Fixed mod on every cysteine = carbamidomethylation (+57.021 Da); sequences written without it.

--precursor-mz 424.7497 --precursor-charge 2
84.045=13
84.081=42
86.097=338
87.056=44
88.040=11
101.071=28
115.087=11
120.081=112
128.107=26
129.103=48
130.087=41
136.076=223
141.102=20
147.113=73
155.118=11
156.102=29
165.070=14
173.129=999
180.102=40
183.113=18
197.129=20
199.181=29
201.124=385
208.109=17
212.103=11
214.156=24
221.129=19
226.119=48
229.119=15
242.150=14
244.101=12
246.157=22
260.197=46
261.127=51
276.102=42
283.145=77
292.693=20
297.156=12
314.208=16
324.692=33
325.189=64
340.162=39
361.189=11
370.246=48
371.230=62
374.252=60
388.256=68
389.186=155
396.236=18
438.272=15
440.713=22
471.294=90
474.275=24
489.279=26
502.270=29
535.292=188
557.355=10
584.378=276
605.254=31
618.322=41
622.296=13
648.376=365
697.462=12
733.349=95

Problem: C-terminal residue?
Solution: Lysine, symbol K.

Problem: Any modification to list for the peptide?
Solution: Yes. Reportable: oxidation on M4.

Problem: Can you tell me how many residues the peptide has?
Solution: Residues: 7.

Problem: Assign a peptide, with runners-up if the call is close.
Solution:
1. SLLM(ox)QIK | 99%

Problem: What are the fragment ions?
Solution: 84.045 = Imm-Q-NH3, 84.081 = Imm-K-NH3, 86.097 = Imm-L/I, 101.071 = Imm-Q, 129.103 = y1-H2O, 130.087 = y1-NH3, 147.113 = y1, 173.129 = a2, 183.113 = b2-H2O, 201.124 = b2, 214.156 = int QI-CO, 242.150 = int QI, 260.197 = y2, 261.127 = int LM(ox), 276.102 = int M(ox)Q, 292.693 = y5-CH4SO++, 314.208 = b3, 324.692 = y5++, 370.246 = y3-H2O, 371.230 = y3-NH3, 388.256 = y3, 389.186 = int LM(ox)Q, 471.294 = y4-CH4SO, 502.270 = int LLM(ox)Q, 535.292 = y4, 584.378 = y5-CH4SO, 648.376 = y5, 697.462 = y6-CH4SO

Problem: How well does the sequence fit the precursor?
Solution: Using the theoretical m/z of 424.7491, one obtains an error of +1.3 ppm.

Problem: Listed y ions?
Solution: y1, y2, y3, y4 and y5.

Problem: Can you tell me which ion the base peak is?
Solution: That peak, m/z 173.129, is a2: the first 2 residues (SL), charge 1+, minus CO.